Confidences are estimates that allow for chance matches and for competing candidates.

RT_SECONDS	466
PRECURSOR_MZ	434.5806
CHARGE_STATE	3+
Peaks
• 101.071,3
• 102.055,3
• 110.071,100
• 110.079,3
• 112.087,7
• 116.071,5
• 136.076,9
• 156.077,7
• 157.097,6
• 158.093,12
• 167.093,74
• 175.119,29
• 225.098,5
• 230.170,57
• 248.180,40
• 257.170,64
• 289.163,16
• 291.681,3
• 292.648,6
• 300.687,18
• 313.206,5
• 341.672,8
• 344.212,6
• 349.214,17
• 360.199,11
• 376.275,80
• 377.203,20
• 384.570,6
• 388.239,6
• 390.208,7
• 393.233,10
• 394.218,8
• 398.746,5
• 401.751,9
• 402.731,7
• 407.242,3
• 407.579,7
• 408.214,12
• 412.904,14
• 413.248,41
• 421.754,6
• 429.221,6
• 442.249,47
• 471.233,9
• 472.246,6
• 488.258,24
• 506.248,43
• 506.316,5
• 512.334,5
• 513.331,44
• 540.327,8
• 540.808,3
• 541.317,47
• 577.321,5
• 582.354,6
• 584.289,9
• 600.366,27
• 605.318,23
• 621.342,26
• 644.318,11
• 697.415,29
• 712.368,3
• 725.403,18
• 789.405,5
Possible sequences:
1. (tmt)-M(ox)EVPSHK(tmt)	confident, 99%
PTMs: a TMT 6/10/11-plex tag on the N-terminus, oxidation on M1 and a TMT 6/10/11-plex tag on K7
Monoisotopic mass: 1300.7215 Da
Precursor error: -1.2 ppm
Share of listed intensity explained: 61%
Residues whose order the peaks leave open: none
Peaks accounted for:
imm E 102.055
imm H 110.071
internal SH 225.098
cleaved tag 230.170
y2 2+ 257.170
y3-H2O 2+ 291.681
y3 2+ 300.687
y4 2+ 349.214
y1 376.275
b1 377.203
y5 2+ 398.746
precursor-CH4SO 3+ 413.248
b2-CH4SO 442.249
b2 506.248
y2 513.331
b3-CH4SO 541.317
a3 577.321
y3-H2O 582.354
y3 600.366
b3 605.318
y4 697.415
b5-CH4SO 725.403
b5 789.405

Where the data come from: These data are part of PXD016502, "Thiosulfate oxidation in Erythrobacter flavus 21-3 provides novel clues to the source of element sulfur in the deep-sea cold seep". The sample derives from Qipengyuania flava. The protease here was trypsin. Precursors were fragmented using HCD; instrument: Q Exactive Plus.